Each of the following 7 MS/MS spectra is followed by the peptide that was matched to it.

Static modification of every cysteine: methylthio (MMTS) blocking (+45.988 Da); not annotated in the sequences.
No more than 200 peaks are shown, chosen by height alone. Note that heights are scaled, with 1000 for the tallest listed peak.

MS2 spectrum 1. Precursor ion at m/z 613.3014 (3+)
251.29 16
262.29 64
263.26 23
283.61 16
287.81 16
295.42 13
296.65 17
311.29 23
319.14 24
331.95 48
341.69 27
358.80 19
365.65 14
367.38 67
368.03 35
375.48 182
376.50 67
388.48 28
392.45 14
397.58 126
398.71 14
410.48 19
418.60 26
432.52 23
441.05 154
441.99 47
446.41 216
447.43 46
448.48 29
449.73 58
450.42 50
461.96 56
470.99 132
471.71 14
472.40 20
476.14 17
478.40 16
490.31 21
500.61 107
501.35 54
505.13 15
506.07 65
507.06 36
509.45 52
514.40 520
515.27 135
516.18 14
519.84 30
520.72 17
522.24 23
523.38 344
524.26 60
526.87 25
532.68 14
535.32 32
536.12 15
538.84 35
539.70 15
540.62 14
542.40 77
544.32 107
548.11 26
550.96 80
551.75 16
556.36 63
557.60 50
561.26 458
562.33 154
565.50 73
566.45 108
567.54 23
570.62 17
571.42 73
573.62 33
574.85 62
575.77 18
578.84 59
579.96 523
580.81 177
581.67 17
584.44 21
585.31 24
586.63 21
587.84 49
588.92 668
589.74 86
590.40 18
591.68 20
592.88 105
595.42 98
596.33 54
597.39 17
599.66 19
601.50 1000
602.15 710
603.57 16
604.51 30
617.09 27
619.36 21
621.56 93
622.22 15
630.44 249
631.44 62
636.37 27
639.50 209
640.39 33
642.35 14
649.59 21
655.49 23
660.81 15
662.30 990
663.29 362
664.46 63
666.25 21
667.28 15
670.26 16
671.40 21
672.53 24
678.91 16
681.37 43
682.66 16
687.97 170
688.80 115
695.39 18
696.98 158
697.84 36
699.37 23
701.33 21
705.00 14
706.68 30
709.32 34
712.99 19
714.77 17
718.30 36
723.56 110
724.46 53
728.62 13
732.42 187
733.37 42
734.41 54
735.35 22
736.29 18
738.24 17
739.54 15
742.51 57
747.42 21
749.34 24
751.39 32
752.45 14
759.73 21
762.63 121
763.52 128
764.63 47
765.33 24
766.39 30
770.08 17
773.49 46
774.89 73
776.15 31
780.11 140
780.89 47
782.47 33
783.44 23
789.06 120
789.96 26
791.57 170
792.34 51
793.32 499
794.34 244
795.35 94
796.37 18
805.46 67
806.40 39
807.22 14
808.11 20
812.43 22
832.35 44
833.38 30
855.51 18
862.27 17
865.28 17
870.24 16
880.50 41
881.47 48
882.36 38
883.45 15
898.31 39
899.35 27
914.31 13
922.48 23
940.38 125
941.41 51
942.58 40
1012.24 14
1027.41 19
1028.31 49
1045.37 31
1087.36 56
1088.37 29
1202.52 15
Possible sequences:
1) QKHLEDFFMTDAISR	high, 99%
Annotation:
561.26: y5
662.30: y6
793.32: y7
397.58: y7++
940.38: y8
470.99: y8++
601.50: y10++
791.57: y13++
636.37: b5
751.39: b6
898.31: b7
523.38: b8++
588.92: b9++
639.50: b10++
696.98: b11++
732.42: b12++
789.06: b13++
592.88: y10-H2O++
514.40: b8-H2O++
579.96: b9-H2O++
630.44: b10-H2O++
687.97: b11-H2O++
544.32: y9++ or y5-NH3
562.33: y5 13C
663.29: y6 13C
752.45: b6 13C
794.34: y7 13C
899.35: b7 13C
941.41: y8 13C

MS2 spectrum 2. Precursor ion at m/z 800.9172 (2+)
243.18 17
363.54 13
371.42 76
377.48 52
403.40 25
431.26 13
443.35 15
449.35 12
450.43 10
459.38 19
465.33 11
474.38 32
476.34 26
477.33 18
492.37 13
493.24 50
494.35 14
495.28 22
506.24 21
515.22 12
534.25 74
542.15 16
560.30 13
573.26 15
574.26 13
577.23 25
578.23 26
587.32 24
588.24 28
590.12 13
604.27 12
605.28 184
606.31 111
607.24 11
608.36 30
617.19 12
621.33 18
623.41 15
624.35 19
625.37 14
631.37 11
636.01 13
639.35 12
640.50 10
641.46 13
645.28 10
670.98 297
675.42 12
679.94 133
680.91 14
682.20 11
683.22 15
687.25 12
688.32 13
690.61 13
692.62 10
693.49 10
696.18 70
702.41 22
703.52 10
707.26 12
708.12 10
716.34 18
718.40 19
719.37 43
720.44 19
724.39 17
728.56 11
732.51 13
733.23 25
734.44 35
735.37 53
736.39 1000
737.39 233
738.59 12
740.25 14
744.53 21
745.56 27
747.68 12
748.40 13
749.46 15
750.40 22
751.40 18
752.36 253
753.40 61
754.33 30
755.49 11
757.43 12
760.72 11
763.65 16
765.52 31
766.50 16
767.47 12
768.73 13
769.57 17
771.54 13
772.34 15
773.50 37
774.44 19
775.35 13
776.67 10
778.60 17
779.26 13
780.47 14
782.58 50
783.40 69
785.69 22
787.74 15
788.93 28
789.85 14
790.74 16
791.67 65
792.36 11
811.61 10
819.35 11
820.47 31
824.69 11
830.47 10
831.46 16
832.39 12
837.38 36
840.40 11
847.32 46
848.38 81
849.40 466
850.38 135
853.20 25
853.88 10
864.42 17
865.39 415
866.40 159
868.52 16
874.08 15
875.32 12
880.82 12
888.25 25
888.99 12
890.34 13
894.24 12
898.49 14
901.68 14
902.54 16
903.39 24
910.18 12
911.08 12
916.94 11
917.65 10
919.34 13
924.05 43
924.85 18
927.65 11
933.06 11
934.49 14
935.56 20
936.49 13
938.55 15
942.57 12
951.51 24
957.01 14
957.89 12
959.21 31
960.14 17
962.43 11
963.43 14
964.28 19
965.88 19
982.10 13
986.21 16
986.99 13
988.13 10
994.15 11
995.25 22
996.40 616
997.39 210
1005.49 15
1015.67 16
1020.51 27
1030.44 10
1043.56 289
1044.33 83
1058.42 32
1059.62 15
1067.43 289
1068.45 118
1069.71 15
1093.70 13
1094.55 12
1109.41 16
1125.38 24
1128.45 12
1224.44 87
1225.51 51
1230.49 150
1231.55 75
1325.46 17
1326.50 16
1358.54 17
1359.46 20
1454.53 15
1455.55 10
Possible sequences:
1) LEQYAFIPYVTEK	high, 99%
Annotation:
476.34: y4
736.39: y6
849.40: y7
996.40: y8
1067.43: y9
1230.49: y10
679.94: y11++
744.53: y12++
534.25: b4
605.28: b5
752.36: b6
865.39: b7
1125.38: b9
1224.44: b10
719.37: y6-NH3
670.98: y11-H2O++
587.32: b5-H2O
588.24: b5-NH3
734.44: b6-H2O
847.32: b7-H2O
848.38: b7-NH3
506.24: a4
577.23: a5
837.38: a7
720.44: y6-NH3 13C
737.39: y6 13C
753.40: b6 13C
850.38: y7 13C
866.40: b7 13C
997.39: y8 13C
1068.45: y9 13C
1225.51: b10 13C
1231.55: y10 13C

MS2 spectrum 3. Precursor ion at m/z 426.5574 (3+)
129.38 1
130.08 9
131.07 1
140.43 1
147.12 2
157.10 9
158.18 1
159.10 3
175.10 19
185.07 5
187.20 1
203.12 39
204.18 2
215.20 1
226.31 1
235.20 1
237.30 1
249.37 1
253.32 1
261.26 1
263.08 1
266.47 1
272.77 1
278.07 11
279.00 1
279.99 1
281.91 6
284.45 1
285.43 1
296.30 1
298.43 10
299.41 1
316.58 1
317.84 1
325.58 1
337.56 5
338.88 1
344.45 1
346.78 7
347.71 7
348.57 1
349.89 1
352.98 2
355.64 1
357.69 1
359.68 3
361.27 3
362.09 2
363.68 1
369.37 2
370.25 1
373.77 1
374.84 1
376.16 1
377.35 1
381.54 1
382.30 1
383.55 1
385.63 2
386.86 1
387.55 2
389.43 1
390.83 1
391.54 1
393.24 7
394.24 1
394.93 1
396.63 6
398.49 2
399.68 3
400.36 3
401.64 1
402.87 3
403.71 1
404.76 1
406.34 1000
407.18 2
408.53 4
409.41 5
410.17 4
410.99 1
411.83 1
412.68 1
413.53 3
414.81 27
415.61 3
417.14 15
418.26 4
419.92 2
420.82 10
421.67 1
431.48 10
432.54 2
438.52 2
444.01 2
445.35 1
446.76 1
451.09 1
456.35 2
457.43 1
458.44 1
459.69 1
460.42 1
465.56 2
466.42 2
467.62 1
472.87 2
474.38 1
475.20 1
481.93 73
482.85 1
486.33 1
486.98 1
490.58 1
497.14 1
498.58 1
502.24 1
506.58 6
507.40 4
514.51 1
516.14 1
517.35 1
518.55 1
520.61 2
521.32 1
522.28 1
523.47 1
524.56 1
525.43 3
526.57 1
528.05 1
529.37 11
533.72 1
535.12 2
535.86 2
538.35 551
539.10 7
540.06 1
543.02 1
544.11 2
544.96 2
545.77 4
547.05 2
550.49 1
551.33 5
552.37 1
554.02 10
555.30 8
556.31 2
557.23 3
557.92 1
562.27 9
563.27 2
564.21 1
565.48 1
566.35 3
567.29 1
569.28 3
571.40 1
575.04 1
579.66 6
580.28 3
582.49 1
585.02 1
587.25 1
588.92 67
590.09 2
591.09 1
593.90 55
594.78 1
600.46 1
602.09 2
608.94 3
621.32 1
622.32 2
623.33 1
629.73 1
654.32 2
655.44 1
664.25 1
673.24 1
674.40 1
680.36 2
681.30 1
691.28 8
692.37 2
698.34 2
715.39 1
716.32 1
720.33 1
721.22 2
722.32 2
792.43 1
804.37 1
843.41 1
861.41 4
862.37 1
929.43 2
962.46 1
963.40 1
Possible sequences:
1) TTITGIEMFHK	fairly high, 90%
Annotation:
481.93: y8++
538.35: y9++
588.92: y10++
203.12: b2

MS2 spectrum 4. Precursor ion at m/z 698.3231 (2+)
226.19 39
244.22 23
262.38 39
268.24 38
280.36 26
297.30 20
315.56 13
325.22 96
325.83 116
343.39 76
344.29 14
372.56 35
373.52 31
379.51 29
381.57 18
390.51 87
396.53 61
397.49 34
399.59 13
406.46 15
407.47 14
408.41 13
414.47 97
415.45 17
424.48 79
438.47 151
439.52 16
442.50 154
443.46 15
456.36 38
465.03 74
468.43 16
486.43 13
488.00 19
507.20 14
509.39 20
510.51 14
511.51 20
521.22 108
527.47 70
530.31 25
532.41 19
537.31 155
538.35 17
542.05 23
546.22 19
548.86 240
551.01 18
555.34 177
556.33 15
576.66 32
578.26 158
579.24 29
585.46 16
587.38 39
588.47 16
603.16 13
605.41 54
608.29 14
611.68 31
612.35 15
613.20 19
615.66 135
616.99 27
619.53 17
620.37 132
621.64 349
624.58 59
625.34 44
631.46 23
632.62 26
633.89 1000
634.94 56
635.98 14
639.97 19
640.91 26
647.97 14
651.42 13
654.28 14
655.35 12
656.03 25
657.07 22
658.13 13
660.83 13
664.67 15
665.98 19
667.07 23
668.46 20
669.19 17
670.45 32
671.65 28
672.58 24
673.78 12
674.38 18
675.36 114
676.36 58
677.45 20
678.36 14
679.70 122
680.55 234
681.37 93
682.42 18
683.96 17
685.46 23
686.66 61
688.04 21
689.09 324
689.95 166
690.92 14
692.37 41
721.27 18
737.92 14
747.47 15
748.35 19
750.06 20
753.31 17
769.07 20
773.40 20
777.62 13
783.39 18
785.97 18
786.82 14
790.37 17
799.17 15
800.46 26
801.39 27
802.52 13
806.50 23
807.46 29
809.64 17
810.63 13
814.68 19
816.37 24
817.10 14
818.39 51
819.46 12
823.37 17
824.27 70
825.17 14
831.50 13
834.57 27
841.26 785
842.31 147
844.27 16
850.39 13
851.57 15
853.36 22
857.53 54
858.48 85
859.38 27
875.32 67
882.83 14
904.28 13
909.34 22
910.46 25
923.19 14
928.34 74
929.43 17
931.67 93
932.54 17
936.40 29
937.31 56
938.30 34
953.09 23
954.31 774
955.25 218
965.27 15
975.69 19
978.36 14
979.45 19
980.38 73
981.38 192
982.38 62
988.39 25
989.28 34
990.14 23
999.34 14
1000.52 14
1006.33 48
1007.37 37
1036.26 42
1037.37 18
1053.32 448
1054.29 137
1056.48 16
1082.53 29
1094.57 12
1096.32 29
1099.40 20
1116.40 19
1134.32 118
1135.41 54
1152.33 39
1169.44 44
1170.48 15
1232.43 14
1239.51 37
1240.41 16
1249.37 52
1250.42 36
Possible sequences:
1) GVSVVICNGMQDK	high, 99%
Annotation:
521.22: y4
578.26: y5
692.37: y6
841.26: y7
954.31: y8
1053.32: y9
1239.51: y11
620.37: y11++
555.34: b6
818.39: b8
875.32: b9
1006.33: b10
824.27: y7-NH3
936.40: y8-H2O
937.31: y8-NH3
325.22: b4-H2O
537.31: b6-H2O
801.39: b8-NH3
988.39: b10-H2O
689.09: parent-H2O++
538.35: b6-H2O 13C
556.33: b6 13C
579.24: y5 13C
802.52: b8-NH3 13C
819.46: b8 13C
825.17: y7-NH3 13C
842.31: y7 13C
938.30: y8-NH3 13C
955.25: y8 13C
1007.37: b10 13C
1054.29: y9 13C
1240.41: y11 13C

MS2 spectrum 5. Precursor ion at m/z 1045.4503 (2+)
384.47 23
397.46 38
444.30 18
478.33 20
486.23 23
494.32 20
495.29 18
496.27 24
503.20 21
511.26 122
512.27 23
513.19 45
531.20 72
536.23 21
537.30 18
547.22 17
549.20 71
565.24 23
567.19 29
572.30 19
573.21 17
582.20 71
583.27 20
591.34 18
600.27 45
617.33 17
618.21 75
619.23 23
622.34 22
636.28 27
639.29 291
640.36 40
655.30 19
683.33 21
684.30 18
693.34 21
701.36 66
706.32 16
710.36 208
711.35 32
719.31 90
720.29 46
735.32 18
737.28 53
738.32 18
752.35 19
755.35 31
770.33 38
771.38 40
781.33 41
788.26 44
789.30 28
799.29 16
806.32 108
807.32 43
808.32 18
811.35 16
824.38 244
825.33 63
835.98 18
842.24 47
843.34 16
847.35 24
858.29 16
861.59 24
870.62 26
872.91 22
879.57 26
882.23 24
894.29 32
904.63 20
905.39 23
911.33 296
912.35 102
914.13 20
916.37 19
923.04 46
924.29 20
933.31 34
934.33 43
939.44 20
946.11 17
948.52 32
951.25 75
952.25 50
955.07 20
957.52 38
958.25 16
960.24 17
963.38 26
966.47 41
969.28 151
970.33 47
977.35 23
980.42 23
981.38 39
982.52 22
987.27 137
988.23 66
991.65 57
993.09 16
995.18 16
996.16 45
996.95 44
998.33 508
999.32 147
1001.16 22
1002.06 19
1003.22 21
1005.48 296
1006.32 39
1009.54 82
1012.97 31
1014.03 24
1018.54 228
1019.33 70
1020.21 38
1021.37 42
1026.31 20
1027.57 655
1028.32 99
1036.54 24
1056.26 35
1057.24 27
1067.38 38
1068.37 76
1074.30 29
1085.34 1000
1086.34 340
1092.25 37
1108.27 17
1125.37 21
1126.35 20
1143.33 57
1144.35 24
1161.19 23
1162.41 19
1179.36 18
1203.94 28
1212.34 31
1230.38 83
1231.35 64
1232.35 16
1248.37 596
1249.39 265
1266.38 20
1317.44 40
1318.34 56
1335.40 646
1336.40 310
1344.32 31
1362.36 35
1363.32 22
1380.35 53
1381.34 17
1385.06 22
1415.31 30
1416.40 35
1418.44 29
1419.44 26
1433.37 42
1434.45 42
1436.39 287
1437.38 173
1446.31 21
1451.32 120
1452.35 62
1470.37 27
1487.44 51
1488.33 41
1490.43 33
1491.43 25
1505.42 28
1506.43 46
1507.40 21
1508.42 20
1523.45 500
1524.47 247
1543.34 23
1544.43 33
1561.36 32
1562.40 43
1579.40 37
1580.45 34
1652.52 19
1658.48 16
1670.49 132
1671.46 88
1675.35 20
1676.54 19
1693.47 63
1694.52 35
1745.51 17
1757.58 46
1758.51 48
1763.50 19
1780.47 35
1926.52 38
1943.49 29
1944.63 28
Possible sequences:
1) TGSSSFSTSYSSSNAGANSYK	high, 99%
Annotation:
511.26: y4
582.20: y5
639.29: y6
710.36: y7
824.38: y8
911.33: y9
998.33: y10
1085.34: y11
1248.37: y12
1335.40: y13
1436.39: y14
719.31: y14++
1523.45: y15
1670.49: y16
1757.58: y17
567.19: b6
842.24: b9
1005.48: b10
1092.25: b11
1380.35: b14
1451.32: b15
1579.40: b17
1693.47: b18
1780.47: b19
806.32: y8-H2O
894.29: y9-NH3
1067.38: y11-H2O
1068.37: y11-NH3
1230.38: y12-H2O
1317.44: y13-H2O
549.20: b6-H2O
636.28: b7-H2O
737.28: b8-H2O
987.27: b10-H2O
1074.30: b11-H2O
1362.36: b14-H2O
1433.37: b15-H2O
1434.45: b15-NH3
1490.43: b16-H2O
1562.40: b17-NH3
512.27: y4 13C
583.27: y5 13C
640.36: y6 13C
711.35: y7 13C
738.32: b8-H2O 13C
825.33: y8 13C
843.34: b9 13C
912.35: y9 13C
988.23: b10-H2O 13C
999.32: y10 13C
1006.32: b10 13C
1086.34: y11 13C
1249.39: y12 13C
1336.40: y13 13C
1381.34: b14 13C
1437.38: y14 13C
1452.35: b15 13C
1524.47: y15 13C
1580.45: b17 13C
1671.46: y16 13C
1694.52: b18 13C
1758.51: y17 13C

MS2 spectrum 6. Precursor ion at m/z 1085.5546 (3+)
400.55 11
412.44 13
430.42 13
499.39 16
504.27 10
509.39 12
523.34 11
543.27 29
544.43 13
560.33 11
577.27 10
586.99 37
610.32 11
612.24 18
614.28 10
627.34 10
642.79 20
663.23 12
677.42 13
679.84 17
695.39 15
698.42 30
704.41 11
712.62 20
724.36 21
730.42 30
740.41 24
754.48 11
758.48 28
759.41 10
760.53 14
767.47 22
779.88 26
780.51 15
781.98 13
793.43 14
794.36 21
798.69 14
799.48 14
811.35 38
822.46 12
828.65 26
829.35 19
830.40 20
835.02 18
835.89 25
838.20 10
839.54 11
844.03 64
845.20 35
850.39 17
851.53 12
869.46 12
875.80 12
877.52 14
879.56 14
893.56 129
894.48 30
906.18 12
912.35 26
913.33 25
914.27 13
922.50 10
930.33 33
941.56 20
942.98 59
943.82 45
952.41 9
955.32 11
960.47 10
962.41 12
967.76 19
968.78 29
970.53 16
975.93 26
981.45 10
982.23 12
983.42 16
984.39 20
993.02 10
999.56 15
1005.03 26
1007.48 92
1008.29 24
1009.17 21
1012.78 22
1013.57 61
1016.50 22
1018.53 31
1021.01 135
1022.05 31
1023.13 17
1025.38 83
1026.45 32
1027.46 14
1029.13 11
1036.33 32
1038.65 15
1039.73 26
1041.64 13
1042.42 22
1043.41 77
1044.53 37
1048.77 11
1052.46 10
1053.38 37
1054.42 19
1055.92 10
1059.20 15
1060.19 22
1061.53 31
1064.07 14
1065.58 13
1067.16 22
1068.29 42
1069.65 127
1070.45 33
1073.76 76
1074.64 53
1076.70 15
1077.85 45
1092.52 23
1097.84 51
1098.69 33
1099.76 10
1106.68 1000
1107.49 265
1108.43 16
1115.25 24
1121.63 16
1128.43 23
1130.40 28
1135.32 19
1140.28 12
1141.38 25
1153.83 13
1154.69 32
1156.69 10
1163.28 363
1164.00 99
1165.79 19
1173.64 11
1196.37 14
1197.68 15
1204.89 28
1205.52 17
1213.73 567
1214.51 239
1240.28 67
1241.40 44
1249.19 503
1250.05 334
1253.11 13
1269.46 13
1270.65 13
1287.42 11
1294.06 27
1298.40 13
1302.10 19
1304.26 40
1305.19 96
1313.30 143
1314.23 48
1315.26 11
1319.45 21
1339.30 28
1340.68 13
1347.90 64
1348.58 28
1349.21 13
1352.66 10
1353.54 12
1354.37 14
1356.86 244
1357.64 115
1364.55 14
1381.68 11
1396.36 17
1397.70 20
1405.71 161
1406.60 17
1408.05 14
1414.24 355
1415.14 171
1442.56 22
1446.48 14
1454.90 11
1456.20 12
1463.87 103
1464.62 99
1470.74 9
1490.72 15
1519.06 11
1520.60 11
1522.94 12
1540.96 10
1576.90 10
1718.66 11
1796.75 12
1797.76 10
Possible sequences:
1) ISQVDSQATLGNGVVVQVTGELSNNGQPMRR	high, 99%
Annotation:
844.03: y15++
893.56: y16++
942.98: y17++
1021.01: y19++
1106.68: y21++
1163.28: y22++
1213.73: y23++
1249.19: y24++
1313.30: y25++
1356.86: y26++
1414.24: y27++
1463.87: y28++
543.27: b5
758.48: b7
930.33: b9
1043.41: b10
740.41: b7-H2O
811.35: b8-H2O
912.35: b9-H2O
1025.38: b10-H2O
544.43: b5 13C
759.41: b7 13C
1044.53: b10 13C

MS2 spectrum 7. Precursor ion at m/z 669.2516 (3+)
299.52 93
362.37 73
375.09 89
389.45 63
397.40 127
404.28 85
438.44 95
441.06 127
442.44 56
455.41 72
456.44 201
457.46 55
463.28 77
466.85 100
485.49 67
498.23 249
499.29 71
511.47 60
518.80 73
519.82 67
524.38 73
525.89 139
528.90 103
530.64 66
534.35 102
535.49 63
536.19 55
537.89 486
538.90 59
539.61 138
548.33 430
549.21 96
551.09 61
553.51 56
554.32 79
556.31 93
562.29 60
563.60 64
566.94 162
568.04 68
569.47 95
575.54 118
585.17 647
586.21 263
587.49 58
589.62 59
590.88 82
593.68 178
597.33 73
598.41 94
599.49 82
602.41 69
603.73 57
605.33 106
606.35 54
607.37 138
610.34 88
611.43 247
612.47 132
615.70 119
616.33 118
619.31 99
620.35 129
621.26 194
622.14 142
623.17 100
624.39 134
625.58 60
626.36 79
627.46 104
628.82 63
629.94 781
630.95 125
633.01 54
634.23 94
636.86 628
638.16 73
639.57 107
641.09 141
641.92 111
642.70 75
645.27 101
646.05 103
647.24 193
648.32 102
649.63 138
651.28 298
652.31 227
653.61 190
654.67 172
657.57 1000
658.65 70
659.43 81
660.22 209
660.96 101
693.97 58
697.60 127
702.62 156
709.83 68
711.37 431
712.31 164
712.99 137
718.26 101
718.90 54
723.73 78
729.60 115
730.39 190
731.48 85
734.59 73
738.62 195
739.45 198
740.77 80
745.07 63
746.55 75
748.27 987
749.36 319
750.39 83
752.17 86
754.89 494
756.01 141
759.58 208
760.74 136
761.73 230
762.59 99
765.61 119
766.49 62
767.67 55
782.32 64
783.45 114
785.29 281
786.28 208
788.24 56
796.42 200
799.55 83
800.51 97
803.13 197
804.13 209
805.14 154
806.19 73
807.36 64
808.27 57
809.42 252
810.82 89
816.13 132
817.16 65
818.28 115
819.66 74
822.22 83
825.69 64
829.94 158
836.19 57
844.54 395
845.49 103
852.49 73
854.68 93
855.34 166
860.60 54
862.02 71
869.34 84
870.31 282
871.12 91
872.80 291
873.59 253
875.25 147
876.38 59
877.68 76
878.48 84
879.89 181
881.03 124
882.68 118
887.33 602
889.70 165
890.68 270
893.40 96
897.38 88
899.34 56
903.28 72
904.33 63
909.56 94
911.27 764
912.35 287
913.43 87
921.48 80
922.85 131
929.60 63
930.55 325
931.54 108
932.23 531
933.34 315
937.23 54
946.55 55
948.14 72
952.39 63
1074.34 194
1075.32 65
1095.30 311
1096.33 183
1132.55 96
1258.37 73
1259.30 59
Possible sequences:
1) KNDDCYFYYYSTCTK	high, 99%
Annotation:
498.23: y4
585.17: y5
748.27: y6
911.27: y7
1074.34: y8
537.89: y8++
611.43: y9++
785.29: b6
932.23: b7
466.85: b7++
1095.30: b8
548.33: b8++
1258.37: b9
629.94: b9++
711.37: b10++
754.89: b11++
879.89: b13++
930.55: b14++
499.29: y4 13C
586.21: y5 13C
749.36: y6 13C
912.35: y7 13C
933.34: b7 13C
1075.32: y8 13C
1096.33: b8 13C
1259.30: b9 13C

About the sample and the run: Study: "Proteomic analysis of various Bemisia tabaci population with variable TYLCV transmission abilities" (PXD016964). Species of origin: Bemisia tabaci. Whole-body proteomes of nine laboratory-reared whitefly populations from two cryptic species (MEAM1 and MED) differing in their ability to transmit Tomato yellow leaf curl virus were compared. The aim was to find insect and bacterial symbiont proteins associated with efficient virus transmission, with three biological and three technical replicates per population. Sample conditions: material: whole adult insects; medium: cotton seedlings. enzyme=trypsin. MS used: LTQ Orbitrap Velos. Low-resolution MS/MS; allow 0.5 m/z on fragment masses.